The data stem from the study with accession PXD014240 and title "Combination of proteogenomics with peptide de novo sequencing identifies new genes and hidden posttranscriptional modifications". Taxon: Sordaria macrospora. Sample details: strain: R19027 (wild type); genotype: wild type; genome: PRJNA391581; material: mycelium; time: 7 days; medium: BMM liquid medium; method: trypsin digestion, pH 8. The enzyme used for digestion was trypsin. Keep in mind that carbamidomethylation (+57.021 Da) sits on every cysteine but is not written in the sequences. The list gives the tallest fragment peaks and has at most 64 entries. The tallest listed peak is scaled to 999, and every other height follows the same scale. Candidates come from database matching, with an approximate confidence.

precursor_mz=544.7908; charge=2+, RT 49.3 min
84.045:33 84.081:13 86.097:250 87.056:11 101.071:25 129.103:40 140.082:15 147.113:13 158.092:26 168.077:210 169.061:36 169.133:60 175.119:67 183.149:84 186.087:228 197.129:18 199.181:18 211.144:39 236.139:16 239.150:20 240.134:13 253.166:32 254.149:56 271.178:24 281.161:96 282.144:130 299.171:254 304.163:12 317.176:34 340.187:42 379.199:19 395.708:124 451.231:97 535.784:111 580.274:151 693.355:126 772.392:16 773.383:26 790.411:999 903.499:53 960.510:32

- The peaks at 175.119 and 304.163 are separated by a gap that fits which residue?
  The separation is 129.044, consistent with glutamate (E) at residue mass 129.043.

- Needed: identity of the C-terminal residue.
  Residue: arginine (R).

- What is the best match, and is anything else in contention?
  QGIPLEFER (very high)

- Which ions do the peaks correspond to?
  175.119 y1
304.163 y2
451.231 y3
580.274 y4
693.355 y5
790.411 y6
395.708 y6^2+
903.499 y7
960.510 y8
186.087 b2
299.171 b3
772.392 y6-H2O
773.383 y6-NH3
168.077 b2-H2O
169.061 b2-NH3
281.161 b3-H2O
282.144 b3-NH3
379.199 b4-NH3
101.071 a1
158.092 a2
271.178 a3
535.784 precursor-H2O^2+
183.149 internal IP-CO
211.144 internal IP
340.187 internal PLE
84.045 immonium E-H2O
86.097 immonium L/I

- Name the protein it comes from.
  26S proteasome regulatory subunit RPN1 (SMACR_04798, A0A8S9A7L0), residues 306 to 314.